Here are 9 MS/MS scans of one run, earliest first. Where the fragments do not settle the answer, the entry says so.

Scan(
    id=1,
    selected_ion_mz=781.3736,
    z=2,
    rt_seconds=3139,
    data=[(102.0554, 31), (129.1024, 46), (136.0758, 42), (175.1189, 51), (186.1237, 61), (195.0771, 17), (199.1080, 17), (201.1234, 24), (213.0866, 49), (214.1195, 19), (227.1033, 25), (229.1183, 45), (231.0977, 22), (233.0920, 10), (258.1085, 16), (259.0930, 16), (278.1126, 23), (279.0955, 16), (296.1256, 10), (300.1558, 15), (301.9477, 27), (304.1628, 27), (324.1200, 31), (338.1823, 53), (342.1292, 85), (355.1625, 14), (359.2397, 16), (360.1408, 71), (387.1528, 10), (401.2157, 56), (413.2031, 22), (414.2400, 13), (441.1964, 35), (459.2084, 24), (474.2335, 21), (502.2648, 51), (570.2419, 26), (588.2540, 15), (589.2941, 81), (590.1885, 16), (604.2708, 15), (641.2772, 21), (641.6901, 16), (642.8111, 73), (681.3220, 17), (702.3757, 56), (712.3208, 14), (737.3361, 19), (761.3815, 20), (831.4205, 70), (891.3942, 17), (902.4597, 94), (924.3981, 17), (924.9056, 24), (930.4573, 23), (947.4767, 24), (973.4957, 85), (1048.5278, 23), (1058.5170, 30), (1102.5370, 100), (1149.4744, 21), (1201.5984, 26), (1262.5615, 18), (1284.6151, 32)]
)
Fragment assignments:
mz,ion
102.0554,a1
175.1189,y1
199.1080,TP internal
201.1234,IS internal
213.0866,b2-H2O
227.1033,PE internal
229.1183,EV internal
231.0977,b2
300.1558,VEA internal
304.1628,y2
342.1292,b3-H2O
360.1408,b3
401.2157,y3
441.1964,b4-H2O
459.2084,b4
502.2648,y4
570.2419,b5-H2O
588.2540,b5
589.2941,y5
641.2772,b6-H2O
702.3757,y6
712.3208,b7-H2O
831.4205,y7
902.4597,y8
973.4957,y9
1102.5370,y10
1201.5984,y11
Candidates: {"ETEVEAAEISTPER at M+1": "high, 99%"}
PTMs: none
Bonds covered: 12 of 13
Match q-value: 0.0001
From protein: Transcriptional regulator (PDS5C, F4JTF2)
Protein positions: 278-291
Measured neutral mass: 1560.733 Da (M+1 peak)

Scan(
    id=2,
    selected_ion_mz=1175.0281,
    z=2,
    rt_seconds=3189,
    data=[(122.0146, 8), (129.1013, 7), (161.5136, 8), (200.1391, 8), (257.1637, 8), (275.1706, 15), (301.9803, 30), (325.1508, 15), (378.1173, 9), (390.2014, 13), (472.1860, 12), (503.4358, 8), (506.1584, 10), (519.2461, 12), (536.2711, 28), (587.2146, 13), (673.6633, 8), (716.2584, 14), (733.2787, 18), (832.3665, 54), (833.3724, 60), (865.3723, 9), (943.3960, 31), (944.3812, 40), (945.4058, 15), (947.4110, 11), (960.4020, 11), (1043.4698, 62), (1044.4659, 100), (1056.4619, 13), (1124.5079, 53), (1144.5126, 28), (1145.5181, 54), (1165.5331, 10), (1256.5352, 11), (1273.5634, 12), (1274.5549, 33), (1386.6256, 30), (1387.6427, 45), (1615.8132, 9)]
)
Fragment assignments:
mz,ion
129.1013,y1-H2O
200.1391,a2
275.1706,y2
325.1508,b3-NH3
390.2014,y3
472.1860,b4-NH3
506.1584,NM[Oxidation]DE internal
519.2461,y4
587.2146,b5-NH3
716.2584,b6-NH3
733.2787,b6
832.3665,y7
833.3724,y7+i
943.3960,b8-NH3
960.4020,b8
1043.4698,y9
1044.4659,y9+i
1056.4619,b9-NH3
1144.5126,y10
1145.5181,y10+i
1256.5352,y11-NH3
1273.5634,y11
1386.6256,y12
Candidates: {"QVNM[Oxidation]DEQVIETPNPSEEDQK at M+3": "fairly high, 90%"}
PTMs: oxidation on M4
Bonds covered: 9 of 19
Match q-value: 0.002
Measured neutral mass: 2348.042 Da (M+3 peak)

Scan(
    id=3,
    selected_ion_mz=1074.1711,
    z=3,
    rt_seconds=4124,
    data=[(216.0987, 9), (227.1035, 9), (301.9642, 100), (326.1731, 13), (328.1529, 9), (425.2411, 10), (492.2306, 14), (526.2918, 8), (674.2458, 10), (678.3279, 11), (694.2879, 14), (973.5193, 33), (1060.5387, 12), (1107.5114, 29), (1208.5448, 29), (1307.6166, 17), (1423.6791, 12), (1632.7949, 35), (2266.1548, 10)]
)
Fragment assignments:
mz,ion
216.0987,SQ internal
227.1035,PE internal
425.2411,PEVV internal
492.2306,y4
674.2458,b6-NH3
678.3279,y6
694.2879,b12²⁺
973.5193,y18²⁺
1107.5114,y10
1208.5448,y11
1307.6166,y12
1632.7949,y15
Candidates: {"M[Oxidation]EDNGKPEDNQLVTPEVVTSQDVSVEESK at M+1": "fairly high, 85%"}
PTMs: oxidation on M1
Bonds covered: 8 of 28
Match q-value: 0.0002
Measured neutral mass: 3219.491 Da (M+1 peak)

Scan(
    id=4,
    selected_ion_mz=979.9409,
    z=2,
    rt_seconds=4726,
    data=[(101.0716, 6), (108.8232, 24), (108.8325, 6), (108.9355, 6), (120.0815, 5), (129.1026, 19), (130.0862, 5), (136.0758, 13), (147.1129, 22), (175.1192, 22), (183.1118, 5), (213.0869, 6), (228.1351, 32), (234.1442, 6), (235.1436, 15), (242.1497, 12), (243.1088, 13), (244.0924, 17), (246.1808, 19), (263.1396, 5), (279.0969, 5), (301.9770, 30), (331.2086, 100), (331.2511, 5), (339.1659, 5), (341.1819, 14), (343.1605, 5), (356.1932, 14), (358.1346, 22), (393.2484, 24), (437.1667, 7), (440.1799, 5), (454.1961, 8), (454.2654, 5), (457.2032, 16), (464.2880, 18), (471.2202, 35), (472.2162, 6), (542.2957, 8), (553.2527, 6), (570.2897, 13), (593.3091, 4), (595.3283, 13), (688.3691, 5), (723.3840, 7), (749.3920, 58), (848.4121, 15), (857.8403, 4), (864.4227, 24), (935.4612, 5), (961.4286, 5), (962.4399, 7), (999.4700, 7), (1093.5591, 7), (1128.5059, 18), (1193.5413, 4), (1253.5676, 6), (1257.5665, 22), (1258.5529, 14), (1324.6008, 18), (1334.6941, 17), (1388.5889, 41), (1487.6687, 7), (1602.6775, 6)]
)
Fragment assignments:
mz,ion
101.0716,imm Q
120.0815,imm F
129.1026,y1-H2O
130.0862,y1-NH3
147.1129,y1
228.1351,b2
246.1808,y2
339.1659,b3-NH3
343.1605,QDV internal
356.1932,b3
358.1346,NQD internal
393.2484,y3
454.1961,b4-NH3
457.2032,NQDV internal
464.2880,y4
471.2202,b4
542.2957,a5
570.2897,b5
595.3283,y5
723.3840,y6
935.4612,y8-CH4SO
999.4700,y8
1128.5059,y9
1257.5665,y10
1324.6008,y11-CH4SO
1388.5889,y11
1487.6687,y12
1602.6775,y13
Candidates: {"LNQDVMEEM[Oxidation]EQMAFVK at M+1": "high, 99%"}
PTMs: oxidation on M9
Bonds covered: 13 of 15
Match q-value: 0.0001
Measured neutral mass: 1957.867 Da (M+1 peak)

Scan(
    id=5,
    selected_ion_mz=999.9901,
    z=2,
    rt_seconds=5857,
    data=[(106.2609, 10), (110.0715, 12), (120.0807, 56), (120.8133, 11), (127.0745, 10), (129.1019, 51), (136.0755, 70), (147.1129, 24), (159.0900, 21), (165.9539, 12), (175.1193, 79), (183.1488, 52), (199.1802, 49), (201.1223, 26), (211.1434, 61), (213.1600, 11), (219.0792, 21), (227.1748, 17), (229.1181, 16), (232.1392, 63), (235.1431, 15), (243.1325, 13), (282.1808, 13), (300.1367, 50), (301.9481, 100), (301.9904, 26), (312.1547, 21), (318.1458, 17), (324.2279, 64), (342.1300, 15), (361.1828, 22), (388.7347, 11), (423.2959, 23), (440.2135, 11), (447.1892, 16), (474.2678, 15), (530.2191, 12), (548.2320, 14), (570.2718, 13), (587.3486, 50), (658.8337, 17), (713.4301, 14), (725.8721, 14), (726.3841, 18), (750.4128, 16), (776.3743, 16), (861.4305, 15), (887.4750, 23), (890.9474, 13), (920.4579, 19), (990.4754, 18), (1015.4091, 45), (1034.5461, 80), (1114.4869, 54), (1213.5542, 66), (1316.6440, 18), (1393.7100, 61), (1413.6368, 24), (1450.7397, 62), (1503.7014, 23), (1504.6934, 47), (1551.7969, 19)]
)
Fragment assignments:
mz,ion
110.0715,imm H
120.0807,imm F
136.0755,imm Y
175.1193,y1
199.1802,II-CO internal
201.1223,VE-CO internal
219.0792,b2
227.1748,II internal
229.1181,VE internal
232.1392,y2
243.1325,IE internal
300.1367,b3-H2O
318.1458,b3
361.1828,y3
447.1892,b4
474.2678,y4
530.2191,b5-H2O
548.2320,b5
587.3486,y5
725.8721,y12²⁺
750.4128,y6
887.4750,y7
990.4754,prec-H2O²⁺
1034.5461,y8
1393.7100,y11
1450.7397,y12
1551.7969,y13
Candidates: {"MSVETGPYVFHYIIEGR at M+1": "high, 99%"}
PTMs: none
Bonds covered: 13 of 16
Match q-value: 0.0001
Measured neutral mass: 1997.966 Da (M+1 peak)

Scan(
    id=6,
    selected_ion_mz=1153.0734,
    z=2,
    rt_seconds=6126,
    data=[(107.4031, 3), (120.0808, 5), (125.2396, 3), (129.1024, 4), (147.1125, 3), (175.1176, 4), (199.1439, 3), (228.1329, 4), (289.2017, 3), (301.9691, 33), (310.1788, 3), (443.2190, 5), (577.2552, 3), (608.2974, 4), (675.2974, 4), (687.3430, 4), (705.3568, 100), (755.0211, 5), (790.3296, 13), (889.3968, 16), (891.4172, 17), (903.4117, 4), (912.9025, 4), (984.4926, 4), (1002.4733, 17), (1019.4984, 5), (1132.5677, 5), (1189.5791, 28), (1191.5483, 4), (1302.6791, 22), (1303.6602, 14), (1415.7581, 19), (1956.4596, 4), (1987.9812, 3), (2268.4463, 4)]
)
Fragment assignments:
mz,ion
129.1024,y1-H2O
147.1125,y1
199.1439,b2
310.1788,y2
443.2190,b4
608.2974,y5
675.2974,b6
687.3430,y6-H2O
705.3568,y6
790.3296,b7
889.3968,b8
891.4172,y8
1002.4733,b9
1019.4984,y9
1132.5677,y10
1189.5791,y11
1302.6791,y12
1415.7581,y13
Candidates: {"VVEDMTDVILGLQGEPPSNYK at M+1": "high, 99%"}
PTMs: none
Bonds covered: 14 of 20
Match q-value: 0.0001
Measured neutral mass: 2304.132 Da (M+1 peak)

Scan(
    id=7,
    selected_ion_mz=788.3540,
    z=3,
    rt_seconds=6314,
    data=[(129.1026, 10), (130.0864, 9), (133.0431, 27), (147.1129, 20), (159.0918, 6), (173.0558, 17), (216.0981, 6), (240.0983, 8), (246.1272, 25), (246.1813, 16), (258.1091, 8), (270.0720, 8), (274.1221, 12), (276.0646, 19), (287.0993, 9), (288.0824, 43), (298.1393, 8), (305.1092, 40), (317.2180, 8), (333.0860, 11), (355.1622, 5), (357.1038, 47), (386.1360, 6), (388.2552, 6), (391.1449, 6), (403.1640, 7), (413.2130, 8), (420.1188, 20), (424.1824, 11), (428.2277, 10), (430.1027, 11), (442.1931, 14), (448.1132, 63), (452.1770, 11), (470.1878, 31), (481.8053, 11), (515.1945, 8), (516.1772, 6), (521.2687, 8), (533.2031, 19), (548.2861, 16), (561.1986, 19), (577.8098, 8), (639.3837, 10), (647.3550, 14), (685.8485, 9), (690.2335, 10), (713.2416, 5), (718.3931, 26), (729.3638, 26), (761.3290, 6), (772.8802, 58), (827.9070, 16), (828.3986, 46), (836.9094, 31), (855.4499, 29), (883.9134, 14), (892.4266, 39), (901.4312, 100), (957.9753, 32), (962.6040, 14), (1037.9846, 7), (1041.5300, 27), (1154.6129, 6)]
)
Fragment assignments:
mz,ion
129.1026,y1-H2O
130.0864,y1-NH3
133.0431,imm C(cam)
147.1129,y1
159.0918,imm W
173.0558,b2
216.0981,QS internal
240.0983,EQ-H2O internal
246.1272,C[Carbamidomethyl]I-CO internal
246.1813,y2
258.1091,EQ internal
270.0720,b3-H2O
274.1221,C[Carbamidomethyl]I internal
276.0646,DC[Carbamidomethyl] internal
288.0824,b3
317.2180,y3
333.0860,GDC[Carbamidomethyl] internal
388.2552,y4
391.1449,SSTD internal
403.1640,C[Carbamidomethyl]IE internal
420.1188,a4
428.2277,y8²⁺
430.1027,b4-H2O
448.1132,b4
521.2687,y9²⁺
533.2031,a5
548.2861,y5
561.1986,b5
577.8098,y10²⁺
647.3550,y6
685.8485,y12²⁺
690.2335,b6
718.3931,y7
729.3638,y13²⁺
772.8802,y14²⁺
827.9070,y15-H2O²⁺
828.3986,y15-NH3²⁺
836.9094,y15²⁺
855.4499,y8
892.4266,y16-H2O²⁺
901.4312,y16²⁺
957.9753,y17²⁺
1037.9846,y18²⁺
1041.5300,y9
1154.6129,y10
Candidates: {"DGDC[Carbamidomethyl]IEQSSTDIWHAVC[Carbamidomethyl]AAVK at M+1": "high, 99%"}
PTMs: carbamidomethylation on C4 and carbamidomethylation on C17
Bonds covered: 18 of 20
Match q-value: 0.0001
Measured neutral mass: 2362.040 Da (M+1 peak)

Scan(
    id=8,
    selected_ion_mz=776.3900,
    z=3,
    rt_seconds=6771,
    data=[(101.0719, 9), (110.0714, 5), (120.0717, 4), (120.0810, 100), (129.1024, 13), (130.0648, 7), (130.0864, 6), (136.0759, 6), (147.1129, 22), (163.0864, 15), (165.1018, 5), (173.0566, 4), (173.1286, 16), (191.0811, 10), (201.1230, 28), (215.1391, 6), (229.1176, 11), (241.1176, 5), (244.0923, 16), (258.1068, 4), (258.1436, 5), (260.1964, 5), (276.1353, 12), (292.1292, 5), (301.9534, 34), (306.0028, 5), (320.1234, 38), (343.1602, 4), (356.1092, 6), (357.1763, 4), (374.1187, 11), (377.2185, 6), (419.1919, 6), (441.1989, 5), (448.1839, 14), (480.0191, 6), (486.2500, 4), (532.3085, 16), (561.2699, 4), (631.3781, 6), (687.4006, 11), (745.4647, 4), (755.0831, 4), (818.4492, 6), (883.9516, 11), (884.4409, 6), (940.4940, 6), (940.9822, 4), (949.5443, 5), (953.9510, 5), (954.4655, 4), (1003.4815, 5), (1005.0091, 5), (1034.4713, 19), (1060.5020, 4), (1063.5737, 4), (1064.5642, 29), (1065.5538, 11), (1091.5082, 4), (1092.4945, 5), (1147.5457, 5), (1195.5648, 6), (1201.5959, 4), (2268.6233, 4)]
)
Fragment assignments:
mz,ion
101.0719,imm Q
110.0714,imm H
120.0810,imm F
129.1024,y1-H2O
130.0864,y1-NH3
136.0759,imm Y
147.1129,y1
163.0864,a1
173.1286,y3²⁺
191.0811,b1
419.1919,y7-NH3²⁺
448.1839,b3
561.2699,b4
883.9516,y15²⁺
940.4940,y16²⁺
1005.0091,y17²⁺
1064.5642,y9
1201.5959,y10
Candidates: {"[Carbamyl]-FQELESLVHHPIDYAC[Carbamidomethyl]VVK": "low, 40%"}
Measured neutral mass: 2326.148 Da

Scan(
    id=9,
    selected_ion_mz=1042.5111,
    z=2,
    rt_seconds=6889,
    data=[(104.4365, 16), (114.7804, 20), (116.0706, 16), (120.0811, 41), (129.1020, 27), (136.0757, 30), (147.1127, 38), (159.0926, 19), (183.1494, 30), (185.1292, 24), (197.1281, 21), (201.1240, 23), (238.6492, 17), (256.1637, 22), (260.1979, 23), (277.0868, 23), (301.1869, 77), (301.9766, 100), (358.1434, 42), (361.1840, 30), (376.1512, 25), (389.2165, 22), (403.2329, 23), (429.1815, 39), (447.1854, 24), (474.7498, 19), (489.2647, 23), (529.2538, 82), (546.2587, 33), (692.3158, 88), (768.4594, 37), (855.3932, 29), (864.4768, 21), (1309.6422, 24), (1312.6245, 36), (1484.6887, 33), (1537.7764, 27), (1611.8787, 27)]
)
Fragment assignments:
mz,ion
136.0757,imm Y
277.0868,b2
358.1434,b3-H2O
376.1512,b3
429.1815,b4-H2O
447.1854,b4
529.2538,y4
546.2587,b5
692.3158,y5
855.3932,y6
1309.6422,y10
1537.7764,y12
Candidates: {"EM[Oxidation]VAVLDLDILYYPC[Carbamidomethyl]PR at M+1": "high, 99%"}
PTMs: oxidation on M2 and carbamidomethylation on C15
Bonds covered: 8 of 16
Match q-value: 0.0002
Measured neutral mass: 2083.008 Da (M+1 peak)

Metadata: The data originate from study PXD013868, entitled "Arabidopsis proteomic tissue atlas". Organism: Arabidopsis thaliana. Experimental condition: strain: Columbia-0; genotype: wild type. The proteins had been digested by trypsin. Note that the data were acquired on Q Exactive HF with HCD fragmentation.